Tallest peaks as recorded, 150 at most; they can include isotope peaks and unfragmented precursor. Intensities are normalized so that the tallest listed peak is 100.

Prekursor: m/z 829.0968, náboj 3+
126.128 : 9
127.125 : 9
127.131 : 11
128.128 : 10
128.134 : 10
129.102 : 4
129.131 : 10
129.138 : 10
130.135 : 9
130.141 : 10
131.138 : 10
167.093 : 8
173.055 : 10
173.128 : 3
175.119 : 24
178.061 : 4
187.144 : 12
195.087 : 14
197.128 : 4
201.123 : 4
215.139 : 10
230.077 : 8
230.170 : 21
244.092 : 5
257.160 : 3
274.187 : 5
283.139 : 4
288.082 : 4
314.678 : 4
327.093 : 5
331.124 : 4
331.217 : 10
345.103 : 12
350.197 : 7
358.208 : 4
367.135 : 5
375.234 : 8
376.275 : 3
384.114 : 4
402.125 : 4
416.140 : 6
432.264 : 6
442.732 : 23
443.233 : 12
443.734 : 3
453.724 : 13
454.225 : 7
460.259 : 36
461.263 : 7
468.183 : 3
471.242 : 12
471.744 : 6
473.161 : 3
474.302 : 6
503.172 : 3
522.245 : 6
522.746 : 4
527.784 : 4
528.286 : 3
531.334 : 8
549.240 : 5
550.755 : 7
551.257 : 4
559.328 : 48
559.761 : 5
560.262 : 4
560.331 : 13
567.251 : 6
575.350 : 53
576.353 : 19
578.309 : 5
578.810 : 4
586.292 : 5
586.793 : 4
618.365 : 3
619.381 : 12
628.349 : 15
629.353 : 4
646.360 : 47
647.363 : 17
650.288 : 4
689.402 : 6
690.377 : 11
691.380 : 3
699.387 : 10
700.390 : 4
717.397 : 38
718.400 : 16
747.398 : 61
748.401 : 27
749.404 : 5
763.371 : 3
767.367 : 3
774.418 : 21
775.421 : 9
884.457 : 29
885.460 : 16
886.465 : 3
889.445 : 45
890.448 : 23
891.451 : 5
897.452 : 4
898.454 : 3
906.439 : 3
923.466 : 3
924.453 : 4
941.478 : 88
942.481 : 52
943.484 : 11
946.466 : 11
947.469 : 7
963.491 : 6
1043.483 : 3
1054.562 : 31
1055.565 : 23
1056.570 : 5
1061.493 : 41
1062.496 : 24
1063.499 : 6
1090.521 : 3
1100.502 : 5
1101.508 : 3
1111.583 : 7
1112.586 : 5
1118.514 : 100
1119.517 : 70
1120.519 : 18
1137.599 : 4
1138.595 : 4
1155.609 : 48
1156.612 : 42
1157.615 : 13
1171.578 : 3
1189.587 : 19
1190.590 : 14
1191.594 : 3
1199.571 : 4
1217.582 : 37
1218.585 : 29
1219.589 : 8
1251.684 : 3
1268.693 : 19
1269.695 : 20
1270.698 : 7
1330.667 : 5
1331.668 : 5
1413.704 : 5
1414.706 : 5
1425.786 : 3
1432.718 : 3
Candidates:
  (+229.16)-TEVSAGDGDGVITIGHGDTVTVR, 99%
Modifications: a TMT 6/10/11-plex tag on the N-terminus
Explained intensity: 90%
Bonds covered: 22 of 22
Protein match: LD35087p (Acbp8, Q9VWD5)
Organism: Drosophila melanogaster
Neutral mass: 2484.269 Da
Residues the ladder does not order: none
Identified fragments:
tag reporter 126.128
tag reporter 127.125
tag reporter 127.131
tag reporter 128.128
tag reporter 128.134
tag reporter 129.131
tag reporter 129.138
tag reporter 130.135
tag reporter 130.141
tag reporter 131.138
GH-CO internal 167.093
GD internal 173.055
TV-CO internal 173.128
y(1)+ 175.119
IT-CO internal 187.144
GH internal 195.087
IT-H2O internal 197.128
TV internal 201.123
IT internal 215.139
GDG internal 230.077
tag ion 230.170
AGD internal 244.092
y(2)-NH3+ 257.160
y(2)+ 274.187
DGD internal 288.082
SAGD internal 331.124
b(1)+ 331.217
GDGD internal 345.103
y(3)-NH3+ 358.208
GHGD internal 367.135
y(3)+ 375.234
a(2)+ 432.264
y(8)++ 442.732
y(8)++ 13C 443.233
y(8)++ 13C2 443.734
b(2)+ 460.259
b(2)+ 13C 461.263
y(9)++ 471.242
y(9)++ 13C 471.744
y(4)+ 474.302
y(10)++ 527.784
y(10)++ 13C 528.286
a(3)+ 531.334
b(3)+ 559.328
b(3)+ 13C 560.331
y(5)+ 575.350
y(5)+ 13C 576.353
y(11)++ 578.309
y(11)++ 13C 578.810
a(4)+ 618.365
b(4)-H2O+ 628.349
b(4)-H2O+ 13C 629.353
b(4)+ 646.360
b(4)+ 13C 647.363
a(5)+ 689.402
y(6)+ 690.377
y(6)+ 13C 691.380
b(5)-H2O+ 699.387
b(5)-H2O+ 13C 700.390
b(5)+ 717.397
b(5)+ 13C 718.400
y(7)+ 747.398
y(7)+ 13C 748.401
y(7)+ 13C2 749.404
b(6)+ 774.418
b(6)+ 13C 775.421
y(8)+ 884.457
y(8)+ 13C 885.460
y(8)+ 13C2 886.465
b(7)+ 889.445
b(7)+ 13C 890.448
b(7)+ 13C2 891.451
y(9)-H2O+ 923.466
y(9)-NH3+ 924.453
y(9)+ 941.478
y(9)+ 13C 942.481
y(9)+ 13C2 943.484
b(8)+ 946.466
b(8)+ 13C 947.469
b(9)-H2O+ 1043.483
y(10)+ 1054.562
y(10)+ 13C 1055.565
y(10)+ 13C2 1056.570
b(9)+ 1061.493
b(9)+ 13C 1062.496
b(9)+ 13C2 1063.499
a(10)+ 1090.521
b(10)-H2O+ 1100.502
b(10)-H2O+ 13C 1101.508
b(10)+ 1118.514
b(10)+ 13C 1119.517
b(10)+ 13C2 1120.519
y(11)-H2O+ 1137.599
y(11)-H2O+ 13C 1138.595
y(11)+ 1155.609
y(11)+ 13C 1156.612
y(11)+ 13C2 1157.615
a(11)+ 1189.587
a(11)+ 13C 1190.590
a(11)+ 13C2 1191.594
b(11)-H2O+ 1199.571
b(11)+ 1217.582
b(11)+ 13C 1218.585
b(11)+ 13C2 1219.589
y(12)+ 1268.693
y(12)+ 13C 1269.695
y(12)+ 13C2 1270.698
b(12)+ 1330.667
b(12)+ 13C 1331.668
b(13)-H2O+ 1413.704
b(13)-H2O+ 13C 1414.706

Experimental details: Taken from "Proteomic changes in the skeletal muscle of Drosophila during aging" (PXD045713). Source organism: Drosophila melanogaster. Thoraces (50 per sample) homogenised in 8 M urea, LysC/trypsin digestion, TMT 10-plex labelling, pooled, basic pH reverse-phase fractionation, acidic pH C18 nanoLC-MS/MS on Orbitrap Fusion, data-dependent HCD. Experimental condition: run type: fraction series; strain: w1118; material: thorax (skeletal muscle), male; mixed conditions: age 1 week and 8 weeks; fraction: 1. Cleavage enzyme: trypsin. Fragmentation: HCD; instrument: Orbitrap Fusion.